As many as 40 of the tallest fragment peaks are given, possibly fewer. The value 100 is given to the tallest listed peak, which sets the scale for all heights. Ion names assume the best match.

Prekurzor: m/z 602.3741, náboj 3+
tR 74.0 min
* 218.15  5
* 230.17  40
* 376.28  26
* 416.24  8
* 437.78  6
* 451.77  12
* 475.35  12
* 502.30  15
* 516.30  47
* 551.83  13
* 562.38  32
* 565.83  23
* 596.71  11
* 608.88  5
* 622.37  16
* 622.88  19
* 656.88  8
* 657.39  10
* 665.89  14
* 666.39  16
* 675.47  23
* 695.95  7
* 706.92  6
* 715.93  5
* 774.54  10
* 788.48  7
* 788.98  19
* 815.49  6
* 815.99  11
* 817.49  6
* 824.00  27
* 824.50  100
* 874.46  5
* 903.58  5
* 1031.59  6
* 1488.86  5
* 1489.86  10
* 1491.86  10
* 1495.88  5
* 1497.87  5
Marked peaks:
* 376.28 = y1 +K(tmt)
* 475.35 = y2 +V
* 562.38 = y3 +S
* 675.47 = y4 +L
* 774.54 = y5 +V
* 903.58 = y6 +E
* 416.24 = b2 +(tmt)-GE
* 451.77 = b4²⁺ +K(tmt)E
* 1031.59 = b5 +E
* 516.30 = b5²⁺
* 565.83 = b6²⁺ +V
* 622.37 = b7²⁺ +L
* 665.89 = b8²⁺ +S
* 656.88 = b8-H2O²⁺
* 230.17 = intact tag
* 622.88 = b7²⁺ 13C
* 657.39 = b8-H2O²⁺ 13C
* 666.39 = b8²⁺ 13C
Potential peptides:
#1 (tmt)-GEK(tmt)EEVLSVK(tmt): 0.99
PTMs: a TMT 6/10/11-plex tag on the N-terminus, a TMT 6/10/11-plex tag on K3 and a TMT 6/10/11-plex tag on K10 | Monoisotopic mass: 1804.0914 Da | Precursor mass error: +5.0 ppm | Share of listed intensity explained: 53% | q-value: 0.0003 | Taxon: Desulfitobacterium hafniense | Neutral mass: 1804.100 Da

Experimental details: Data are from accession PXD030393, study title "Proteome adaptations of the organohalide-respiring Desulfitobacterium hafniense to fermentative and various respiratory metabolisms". Derived from Desulfitobacterium hafniense DCB-2. Protease used: trypsin. Instrument: Orbitrap Fusion Lumos; fragmentation: HCD.